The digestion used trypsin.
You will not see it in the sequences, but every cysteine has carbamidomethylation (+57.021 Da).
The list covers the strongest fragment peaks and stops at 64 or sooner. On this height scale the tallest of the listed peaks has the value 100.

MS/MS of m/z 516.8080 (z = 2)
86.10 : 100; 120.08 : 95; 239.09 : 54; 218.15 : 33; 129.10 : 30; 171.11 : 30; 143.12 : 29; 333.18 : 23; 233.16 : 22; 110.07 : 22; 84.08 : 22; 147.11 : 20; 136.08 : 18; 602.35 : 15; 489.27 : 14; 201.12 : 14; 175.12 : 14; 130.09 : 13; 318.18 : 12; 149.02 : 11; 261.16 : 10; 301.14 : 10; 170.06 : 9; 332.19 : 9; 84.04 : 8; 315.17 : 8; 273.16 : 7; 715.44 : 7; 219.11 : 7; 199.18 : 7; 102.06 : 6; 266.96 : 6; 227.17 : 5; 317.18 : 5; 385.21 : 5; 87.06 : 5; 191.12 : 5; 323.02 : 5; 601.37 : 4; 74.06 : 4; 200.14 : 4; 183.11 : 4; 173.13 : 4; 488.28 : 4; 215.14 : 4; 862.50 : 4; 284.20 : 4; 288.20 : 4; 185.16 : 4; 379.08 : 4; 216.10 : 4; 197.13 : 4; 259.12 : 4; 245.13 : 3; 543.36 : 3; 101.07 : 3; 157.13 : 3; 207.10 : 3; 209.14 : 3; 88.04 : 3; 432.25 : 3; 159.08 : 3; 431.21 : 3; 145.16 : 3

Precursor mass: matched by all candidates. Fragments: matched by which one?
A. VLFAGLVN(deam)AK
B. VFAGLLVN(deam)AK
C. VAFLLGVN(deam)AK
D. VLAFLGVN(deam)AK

VAFLLGVN(deam)AK, option C. The matched b and y ions number 7 for A, 8 for B, 10 for C and 8 for D.

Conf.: near certain
Explained peaks:
  147.11 y1
  218.15 y2
  333.18 y3
  489.27 y5
  602.35 y6
  715.44 y7
  862.50 y8
  171.11 b2
  318.18 b3
  601.37 b6
  129.10 y1-H2O
  130.09 y1-NH3
  200.14 y2-H2O
  201.12 y2-NH3
  315.17 y3-H2O
  143.12 a2
  191.12 AF-CO internal
  199.18 LL-CO internal
  219.11 AF internal
  227.17 LL internal
  233.16 FL-CO internal
  261.16 FL internal
  284.20 LLG internal
  332.19 AFL internal
  385.21 LGVN(deam) internal
  84.08 imm(K-NH3)
  86.10 imm(L/I)
  120.08 imm(F)